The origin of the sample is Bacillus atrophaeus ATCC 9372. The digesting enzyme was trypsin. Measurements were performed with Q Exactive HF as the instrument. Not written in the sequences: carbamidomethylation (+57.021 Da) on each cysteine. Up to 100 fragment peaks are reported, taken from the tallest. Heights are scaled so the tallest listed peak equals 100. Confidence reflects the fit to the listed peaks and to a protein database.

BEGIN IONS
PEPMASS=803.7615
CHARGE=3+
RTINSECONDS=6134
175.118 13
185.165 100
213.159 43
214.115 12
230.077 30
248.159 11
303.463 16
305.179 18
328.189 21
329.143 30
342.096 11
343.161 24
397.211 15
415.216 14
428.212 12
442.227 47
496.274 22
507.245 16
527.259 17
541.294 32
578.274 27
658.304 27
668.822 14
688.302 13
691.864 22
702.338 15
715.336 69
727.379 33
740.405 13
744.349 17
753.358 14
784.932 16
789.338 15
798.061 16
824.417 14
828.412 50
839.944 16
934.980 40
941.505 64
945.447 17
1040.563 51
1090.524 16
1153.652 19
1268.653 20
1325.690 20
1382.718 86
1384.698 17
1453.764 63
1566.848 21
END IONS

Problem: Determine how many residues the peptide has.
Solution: 24 residues.

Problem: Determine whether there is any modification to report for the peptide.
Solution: No, nothing to report.

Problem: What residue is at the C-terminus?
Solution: K, lysine.

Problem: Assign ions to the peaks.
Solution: a2 = 185.165 | b2 = 213.159 | internal NV = 214.115 | internal DN = 230.077 | y3 = 305.179 | b3 = 328.189 | internal DNV = 329.143 | internal IDN = 343.161 | b4 = 442.227 | y5 = 507.245 | b5 = 541.294 | y6 = 578.274 | y14^2+ = 691.864 | y7 = 715.336 | y15^2+ = 727.379 | y8 = 828.412 | y19^2+ = 934.980 | y9 = 941.505 | y10 = 1040.563 | y22-17^2+ = 1090.524 | y11 = 1153.652 | y12 = 1268.653 | y13 = 1325.690 | y14 = 1382.718 | y15 = 1453.764 | y16 = 1566.848

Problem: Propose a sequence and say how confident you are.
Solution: VIDNVSSQLAGGDIVLLHASDSAK
Probability: 99%
Could also be: nothing close

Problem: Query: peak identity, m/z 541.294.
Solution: That peak, m/z 541.294, is b5: the first 5 residues (VIDNV), charge 1+.

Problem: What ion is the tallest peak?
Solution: Assignment for m/z 185.165: a2, i.e. the first 2 residues (VI), charge 1+, minus CO.

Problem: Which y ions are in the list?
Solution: y3, y5, y6, y7, y8, y9, y10, y11, y12, y13, y14, y15, y16 and y19.